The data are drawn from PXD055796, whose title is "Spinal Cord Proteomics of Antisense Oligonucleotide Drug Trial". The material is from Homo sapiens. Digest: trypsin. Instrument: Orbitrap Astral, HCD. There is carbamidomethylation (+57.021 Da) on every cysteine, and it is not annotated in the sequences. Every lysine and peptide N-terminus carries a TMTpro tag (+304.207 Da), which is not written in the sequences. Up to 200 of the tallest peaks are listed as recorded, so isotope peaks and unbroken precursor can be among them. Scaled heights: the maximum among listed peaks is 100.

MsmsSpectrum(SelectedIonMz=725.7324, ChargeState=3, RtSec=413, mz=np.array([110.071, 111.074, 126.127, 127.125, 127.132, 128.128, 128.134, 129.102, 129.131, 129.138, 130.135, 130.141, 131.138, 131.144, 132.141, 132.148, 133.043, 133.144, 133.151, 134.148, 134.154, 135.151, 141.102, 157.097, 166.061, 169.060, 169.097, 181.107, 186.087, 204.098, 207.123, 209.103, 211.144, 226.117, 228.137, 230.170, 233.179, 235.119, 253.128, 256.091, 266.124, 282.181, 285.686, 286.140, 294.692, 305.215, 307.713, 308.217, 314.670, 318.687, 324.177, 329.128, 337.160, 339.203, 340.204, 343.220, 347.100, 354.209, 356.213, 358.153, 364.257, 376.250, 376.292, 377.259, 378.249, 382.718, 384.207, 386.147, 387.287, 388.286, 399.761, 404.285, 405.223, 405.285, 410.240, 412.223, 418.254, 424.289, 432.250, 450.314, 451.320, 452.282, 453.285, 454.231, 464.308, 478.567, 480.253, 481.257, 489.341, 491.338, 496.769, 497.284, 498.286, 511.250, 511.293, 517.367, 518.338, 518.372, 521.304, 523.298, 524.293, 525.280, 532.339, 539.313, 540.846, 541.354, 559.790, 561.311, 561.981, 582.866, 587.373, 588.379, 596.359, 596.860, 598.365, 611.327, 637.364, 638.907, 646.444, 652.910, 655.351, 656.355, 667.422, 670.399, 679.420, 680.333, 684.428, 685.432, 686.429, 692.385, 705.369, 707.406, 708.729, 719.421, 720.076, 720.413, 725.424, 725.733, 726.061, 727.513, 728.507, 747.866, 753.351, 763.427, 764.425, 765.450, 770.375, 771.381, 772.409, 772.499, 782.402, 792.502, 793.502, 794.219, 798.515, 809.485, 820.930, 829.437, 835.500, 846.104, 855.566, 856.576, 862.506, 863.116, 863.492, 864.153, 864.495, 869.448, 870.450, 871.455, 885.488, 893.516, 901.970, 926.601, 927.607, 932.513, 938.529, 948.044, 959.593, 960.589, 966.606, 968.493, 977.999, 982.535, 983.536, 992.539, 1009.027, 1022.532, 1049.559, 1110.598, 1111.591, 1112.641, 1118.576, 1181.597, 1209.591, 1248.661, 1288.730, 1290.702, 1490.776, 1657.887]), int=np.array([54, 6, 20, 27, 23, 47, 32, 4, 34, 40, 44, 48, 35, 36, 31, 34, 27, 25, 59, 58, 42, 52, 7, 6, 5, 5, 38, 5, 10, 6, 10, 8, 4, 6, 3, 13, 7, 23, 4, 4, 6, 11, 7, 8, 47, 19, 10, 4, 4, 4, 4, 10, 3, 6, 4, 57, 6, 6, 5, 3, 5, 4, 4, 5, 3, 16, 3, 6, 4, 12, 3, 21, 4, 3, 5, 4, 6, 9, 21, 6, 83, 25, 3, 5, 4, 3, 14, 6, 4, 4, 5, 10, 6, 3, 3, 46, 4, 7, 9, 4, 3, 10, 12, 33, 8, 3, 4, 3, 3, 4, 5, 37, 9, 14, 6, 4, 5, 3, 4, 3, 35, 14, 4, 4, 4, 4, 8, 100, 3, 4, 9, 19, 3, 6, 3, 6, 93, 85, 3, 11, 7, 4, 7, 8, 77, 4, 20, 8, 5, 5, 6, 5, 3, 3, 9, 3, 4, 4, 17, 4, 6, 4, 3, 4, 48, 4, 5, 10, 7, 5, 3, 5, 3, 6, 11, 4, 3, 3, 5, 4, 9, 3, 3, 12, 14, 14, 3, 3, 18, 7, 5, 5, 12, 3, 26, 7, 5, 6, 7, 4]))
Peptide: FSPAGVEGCPALPHK 99%
Mods: only the fixed ones; Chemical formula: C86[13C]14H157N21[15N]4O26S; Calculated monoisotopic mass: 2174.1803 Da; Explained intensity: 64%; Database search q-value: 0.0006; Source protein: Alpha-aminoadipic semialdehyde synthase, mitochondrial (AASS, Q9UDR5); Taxon: Homo sapiens; Precursor neutral mass: 2174.175 Da; Order not shown by the fragments: P3-A4, P10-A11
Marked peaks: 110.071 = H immonium | 111.074 = H immonium 13C | 126.127 = reporter | 127.125 = reporter | 127.132 = reporter | 128.128 = reporter | 128.134 = reporter | 129.102 = int. GV-CO | 129.131 = reporter | 129.138 = reporter | 130.135 = reporter | 130.141 = reporter | 131.138 = reporter | 131.144 = reporter | 132.141 = reporter | 132.148 = reporter | 133.043 = C(cam) immonium | 133.144 = reporter | 133.151 = reporter | 134.148 = reporter | 134.154 = reporter | 135.151 = reporter | 141.102 = int. PA-CO | 157.097 = int. GV | 169.097 = int. PA | 207.123 = int. PH-CO | 211.144 = int. LP | 226.117 = int. PAG | 228.137 = int. AGV | 235.119 = int. PH | 282.181 = int. PAL | 286.140 = int. GVE | 294.692 = y2++ | 305.215 = whole tag | 329.128 = int. CPA | 343.220 = y3++ | 347.100 = int. EGC | 386.147 = int. GCPA | 399.761 = y4++ | 424.289 = a1+ | 451.320 = y1+ | 452.282 = b1+ | 453.285 = b1+ 13C | 454.231 = int. PAGVE | 511.250 = int. PAGVEG | 521.304 = b2-H2O+ | 539.313 = b2+ | 588.379 = y2+ | 667.422 = y3-H2O+ | 685.432 = y3+ | 686.429 = y3+ 13C | 707.406 = b4+ | 725.733 = parent+++ | 726.061 = parent+++ 13C | 764.425 = b5+ | 798.515 = y4+ | 835.500 = a6+ | 863.492 = b6+ | 864.495 = b6+ 13C | 966.606 = y6+ | 992.539 = b7+ | 1049.559 = b8+ | 1181.597 = a9+ | 1209.591 = b9+ | 1490.776 = b12+